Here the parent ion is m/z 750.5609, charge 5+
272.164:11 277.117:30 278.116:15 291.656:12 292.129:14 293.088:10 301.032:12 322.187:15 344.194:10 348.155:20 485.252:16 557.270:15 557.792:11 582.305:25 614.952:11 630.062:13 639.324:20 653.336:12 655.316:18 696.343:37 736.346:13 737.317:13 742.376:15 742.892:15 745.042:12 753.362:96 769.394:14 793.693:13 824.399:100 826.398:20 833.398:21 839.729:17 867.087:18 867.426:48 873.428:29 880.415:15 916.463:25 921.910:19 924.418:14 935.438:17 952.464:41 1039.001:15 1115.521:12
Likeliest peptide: QVFEAAKPPKEWYVIHGADHNDTYQAGGGPYFR, strong
PTMs: none
Calculated monoisotopic mass: 3747.7859 Da
Mass error: -4.7 ppm
Backbone bonds with an ion: 9 of 32
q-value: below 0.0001
Species: Nitrospira moscoviensis
Residues whose order the peaks leave open: Q1-T23, F32-R33
Interpreted peaks:
m/z 277.12: internal-FE
m/z 291.66: y4++
m/z 292.13: internal-YQ
m/z 322.19: y2
m/z 348.16: internal-FEA
m/z 485.25: y3
m/z 557.27: b5-H2O
m/z 582.31: y4
m/z 639.32: y5
m/z 696.34: y6
m/z 736.35: y7-NH3
m/z 753.36: y7
m/z 824.40: y8
m/z 935.44: y9-NH3
m/z 952.46: y9
m/z 1115.52: y10

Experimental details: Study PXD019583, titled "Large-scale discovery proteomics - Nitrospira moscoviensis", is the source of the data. In terms of species, the sample is from Nitrospira moscoviensis. Recorded for this sample: run type: fraction series; strain: M-1; genome: NZ_CP011801.1; material: cells; medium: NOB mineral salts medium with nitrite; setting: membrane bioreactor, steady state; extract: soluble protein fraction, high pH reversed-phase fractionated; fraction: high pH fraction 6. The sample was digested using trypsin. Measurements were performed with Q Exactive as the instrument.